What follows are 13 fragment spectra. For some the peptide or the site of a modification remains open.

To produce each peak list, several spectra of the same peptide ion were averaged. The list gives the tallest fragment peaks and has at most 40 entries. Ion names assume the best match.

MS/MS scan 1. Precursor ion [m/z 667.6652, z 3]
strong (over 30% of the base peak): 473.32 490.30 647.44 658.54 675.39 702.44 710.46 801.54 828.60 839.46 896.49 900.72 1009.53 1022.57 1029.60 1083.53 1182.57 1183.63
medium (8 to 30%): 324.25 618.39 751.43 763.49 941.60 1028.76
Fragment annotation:
y6	710.46
y7 +E	839.46
y9 +DE	1083.53
y10 +V	1182.57
b7-H2O	702.44
b8-H2O	801.54
y10 13C	1183.63
Top hit: EAAPTLHVVDEETEIYGK
Match probability: 90%

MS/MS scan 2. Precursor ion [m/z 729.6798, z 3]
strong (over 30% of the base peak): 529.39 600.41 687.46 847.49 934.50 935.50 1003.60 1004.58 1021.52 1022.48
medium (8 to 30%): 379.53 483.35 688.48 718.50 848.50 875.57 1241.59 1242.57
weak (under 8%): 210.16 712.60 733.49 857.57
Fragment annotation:
y5	529.39
y6 +A	600.41
y7 +S	687.46
y8 +C(cam)	847.49
y9 +S	934.50
y10 +S	1021.52
y12 +GY	1241.59
b9	875.57
b11 +AG	1003.60
b9-H2O	857.57
y7 13C	688.48
y8 13C	848.50
y9 13C	935.50
y10 13C	1022.48
Top hit: AHNVVPVSAAGYSSC(cam)SAPEGAR
Match probability: 90%

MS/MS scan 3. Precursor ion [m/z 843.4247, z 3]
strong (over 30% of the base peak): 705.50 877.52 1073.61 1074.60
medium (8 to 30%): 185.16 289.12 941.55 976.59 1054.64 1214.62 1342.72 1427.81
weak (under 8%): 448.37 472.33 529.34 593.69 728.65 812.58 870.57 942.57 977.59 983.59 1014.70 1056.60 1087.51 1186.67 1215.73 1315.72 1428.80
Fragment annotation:
y3 +LC(cam)R	448.37
y6 +GVT	705.50
y8 +GD	877.52
y9 +V	976.59
y10 +P	1073.61
y11 +L	1186.67
b2 +AL	185.16
b8	812.58
b9 +E	941.55
b10 +I	1054.64
b11 +C(cam)	1214.62
b12 +Q	1342.72
b13 2+ +L	728.65
y10-NH3	1056.60
a6	529.34
a13	1427.81
b9 13C	942.57
y10 13C	1074.60
b11 13C	1215.73
Top hit: ALAADDRVEIC(cam)QLPVGDGVTLC(cam)R
Match probability: 99%

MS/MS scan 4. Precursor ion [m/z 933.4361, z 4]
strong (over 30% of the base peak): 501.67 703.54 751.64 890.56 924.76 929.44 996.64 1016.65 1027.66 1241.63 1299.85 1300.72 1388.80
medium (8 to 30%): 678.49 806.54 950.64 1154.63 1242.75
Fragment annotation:
y7	703.54
y11	1154.63
y12 +S	1241.63
y13 +F	1388.80
y14 2+ +L	751.64
y24 2+	1299.85
y28 3+	1016.65
y12 13C	1242.75
Top hit: ESELKPQHAIFGC(cam)ENSETGDLFSQHADGIMGLGR
Match probability: 60%

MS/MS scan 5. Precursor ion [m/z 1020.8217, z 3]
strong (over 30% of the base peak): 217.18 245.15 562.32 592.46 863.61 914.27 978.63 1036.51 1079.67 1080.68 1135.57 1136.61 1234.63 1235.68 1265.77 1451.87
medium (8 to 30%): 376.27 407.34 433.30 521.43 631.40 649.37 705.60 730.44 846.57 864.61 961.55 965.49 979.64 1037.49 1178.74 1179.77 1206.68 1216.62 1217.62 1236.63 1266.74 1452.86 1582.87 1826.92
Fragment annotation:
y3 +FLK	407.34
y4 +N	521.43
y5 +A	592.46
y6 +L	705.60
y8 +GT	863.61
y9 +D	978.63
y10 +T	1079.67
y11 +V	1178.74
y12 +S	1265.77
y15 +MGE	1582.87
y17 +PF	1826.92
y17 2+	914.27
b9	965.49
b10 +A	1036.51
b11 +V	1135.57
b12 +V	1234.63
y8-NH3	846.57
y9-NH3	961.55
b12-H2O	1216.62
a12	1206.68
y14 or y27 2+	1451.87
y8 13C	864.61
y9 13C	979.64
b10 13C	1037.49
y10 13C	1080.68
b11 13C	1136.61
y11 13C	1179.77
b12 13C	1235.68
y12 13C	1266.74
Top hit: ASDN(deam)GDKFEAVVPFMGESVTDGTLANFLK
Match probability: 99%

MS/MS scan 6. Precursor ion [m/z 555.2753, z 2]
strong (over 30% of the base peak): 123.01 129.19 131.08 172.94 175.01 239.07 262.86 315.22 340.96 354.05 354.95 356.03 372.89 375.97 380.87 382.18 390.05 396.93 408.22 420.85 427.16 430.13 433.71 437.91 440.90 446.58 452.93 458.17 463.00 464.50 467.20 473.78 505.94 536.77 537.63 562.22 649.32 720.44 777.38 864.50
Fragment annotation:
y6	562.22
y7 +S	649.32
y8 +A	720.44
y9 +G	777.38
y10 +S	864.50
a2	131.08
b5 or y4	390.05
Top hit: ASSSGASTATAAK
Match probability: 99%

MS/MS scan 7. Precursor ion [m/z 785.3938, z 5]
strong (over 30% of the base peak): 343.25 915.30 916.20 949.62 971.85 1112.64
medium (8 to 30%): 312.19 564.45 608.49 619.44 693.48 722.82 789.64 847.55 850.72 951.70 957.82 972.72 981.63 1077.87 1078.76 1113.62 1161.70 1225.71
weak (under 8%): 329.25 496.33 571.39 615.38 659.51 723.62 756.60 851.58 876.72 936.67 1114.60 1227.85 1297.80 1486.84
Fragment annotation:
y4	564.45
y5 +E	693.48
y8 +GAQ	949.62
y9 +Y	1112.64
y10 +L	1225.71
b3 +ARD	343.25
b9	981.63
b15 2+	850.72
b16 2+ +E	915.30
b17 2+ +I	971.85
b6-NH3	619.44
b21-H2O 2+	1161.70
b11 2+ or a6	608.49
b19 2+ or b30 3+	1077.87
y9 13C	1113.62
Top hit: ARDPPVPTFPHHEFAEIPDVSDTAALYGAQELLYR
Match probability: 90%

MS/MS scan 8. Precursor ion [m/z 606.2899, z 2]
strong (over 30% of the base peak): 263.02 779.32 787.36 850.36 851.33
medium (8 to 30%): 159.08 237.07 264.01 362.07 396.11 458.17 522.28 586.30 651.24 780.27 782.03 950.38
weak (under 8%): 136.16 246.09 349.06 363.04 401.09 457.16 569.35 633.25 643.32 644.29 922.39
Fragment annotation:
y4	522.28
y6 +EQ	779.32
y7 +A	850.36
b2 +DF	263.02
b3 +V	362.07
y5-NH3	633.25
b2-NH3	246.09
b3 13C	363.04
y6 13C	780.27
y7 13C	851.33
Top hit: DFVAEQM(ox)SLR
Match probability: 90%

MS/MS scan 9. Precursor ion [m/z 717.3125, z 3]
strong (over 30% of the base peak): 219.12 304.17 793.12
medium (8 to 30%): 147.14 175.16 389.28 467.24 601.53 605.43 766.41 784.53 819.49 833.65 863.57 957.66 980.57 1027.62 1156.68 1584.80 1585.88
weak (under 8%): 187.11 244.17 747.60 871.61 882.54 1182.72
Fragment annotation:
y1 +K	147.14
y5	605.43
y7 +DV	819.49
y10 +SIH	1156.68
y14	1584.80
y14 2+	793.12
b3 +DMG	304.17
b4 +Y	467.24
y15-H2O 2+	833.65
a2	219.12
y14 13C	1585.88
Top hit: DMGYVPDTDSIHDVEDDVK
Match probability: 90%

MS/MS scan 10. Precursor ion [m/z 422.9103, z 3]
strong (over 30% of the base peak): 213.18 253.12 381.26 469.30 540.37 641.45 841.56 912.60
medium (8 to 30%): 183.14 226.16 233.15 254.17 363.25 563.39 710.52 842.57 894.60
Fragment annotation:
y4	469.30
y5 +A	540.37
y6 +T	641.45
y8 +LS	841.56
y9 +A	912.60
y3-NH3	381.26
y9-H2O	894.60
y8 13C	842.57
Top hit: AAVLALSTAAHNK
Match probability: 90%

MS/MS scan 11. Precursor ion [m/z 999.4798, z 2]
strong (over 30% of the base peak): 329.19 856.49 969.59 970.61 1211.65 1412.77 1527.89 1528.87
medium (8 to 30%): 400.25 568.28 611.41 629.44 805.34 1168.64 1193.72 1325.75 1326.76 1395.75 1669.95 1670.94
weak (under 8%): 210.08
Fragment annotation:
y8	856.49
y9 +L	969.59
y12 +DQL	1325.75
y13 +S	1412.77
y14 +D	1527.89
y16 +AA	1669.95
b4	329.19
b5 +A	400.25
y6-NH3	611.41
y11-NH3	1193.72
y13-NH3	1395.75
b7-H2O	568.28
y9 13C	970.61
y12 13C	1326.76
y14 13C	1528.87
Top hit: EGAAAADSDQLLVEAHGSTR
Match probability: 90%

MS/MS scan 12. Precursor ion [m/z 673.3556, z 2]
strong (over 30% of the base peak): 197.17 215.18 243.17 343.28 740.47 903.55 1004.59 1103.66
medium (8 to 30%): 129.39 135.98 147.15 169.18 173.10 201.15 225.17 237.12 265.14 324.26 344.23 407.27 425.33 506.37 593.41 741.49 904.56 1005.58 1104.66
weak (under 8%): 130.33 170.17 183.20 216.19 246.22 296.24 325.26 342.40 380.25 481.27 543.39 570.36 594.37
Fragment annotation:
y1 +K	147.15
y2 +V	246.22
y3 +P	343.28
y4 +Y	506.37
y5 +S	593.41
y6 +F	740.47
y7 +Y	903.55
y8 +T	1004.59
y9 +V	1103.66
b2 +EI	243.17
b3 +V	342.40
y9-H2O 2+	543.39
b2-H2O	225.17
b3-H2O	324.26
b4-H2O	425.33
a2	215.18
immonium Y	135.98
y5 13C	594.37
y6 13C	741.49
y7 13C	904.56
y8 13C	1005.58
y9 13C	1104.66
Top hit: EIVTYFSYPVK
Match probability: 99%

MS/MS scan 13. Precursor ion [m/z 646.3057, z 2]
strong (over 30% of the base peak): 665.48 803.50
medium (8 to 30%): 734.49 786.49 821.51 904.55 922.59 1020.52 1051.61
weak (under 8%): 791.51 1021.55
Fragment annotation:
y6	665.48
y9 +TSS(ph)	1020.52
y7-H3PO4	734.49
y9-H3PO4	922.59
y10-H3PO4	1051.61
b8-H2O	803.50
y8-H3PO4 or b8	821.51
y9 13C	1021.55
Top hit: AAETSS(ph)PPRPAK
Match probability: 80%
Other contenders: AAETS(ph)SPPRPAK - 5%
The doubt is over which residue is modified.

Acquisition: Taxonomy: Zea mays. The technique used to fragment the peptides was HCD. Fragment m/z values are accurate only to about 0.5.